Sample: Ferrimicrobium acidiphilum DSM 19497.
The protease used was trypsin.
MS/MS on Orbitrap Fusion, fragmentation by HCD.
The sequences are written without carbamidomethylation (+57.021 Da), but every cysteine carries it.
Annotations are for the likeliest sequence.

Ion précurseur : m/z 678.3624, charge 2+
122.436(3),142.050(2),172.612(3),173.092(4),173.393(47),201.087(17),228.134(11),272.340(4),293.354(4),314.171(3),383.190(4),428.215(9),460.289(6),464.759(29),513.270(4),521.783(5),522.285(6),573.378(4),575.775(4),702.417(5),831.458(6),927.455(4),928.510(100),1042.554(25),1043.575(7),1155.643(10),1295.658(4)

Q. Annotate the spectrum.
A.
y4: 460.29
y5: 573.38
y6: 702.42
y7: 831.46
y8: 928.51
y8^2+: 464.76
y9: 1042.55
y9^2+: 521.78
y10: 1155.64
b2: 201.09
b3: 314.17
b4: 428.22
y9-17^2+: 513.27
a2: 173.09
internal LN: 228.13
y9^2+ 13C: 522.29

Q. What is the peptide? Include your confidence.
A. AELNPEEISVVR, probability 99%

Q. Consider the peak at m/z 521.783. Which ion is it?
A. The peak at m/z 521.783 is the ion y9^2+, which here means the last 9 residues (NPEEISVVR), charge 2+.

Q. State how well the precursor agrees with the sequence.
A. We calculate m/z 678.3619, so the error is +0.7 ppm.

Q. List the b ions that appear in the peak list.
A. b2, b3 and b4.

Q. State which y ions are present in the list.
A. y4, y5, y6, y7, y8, y9 and y10.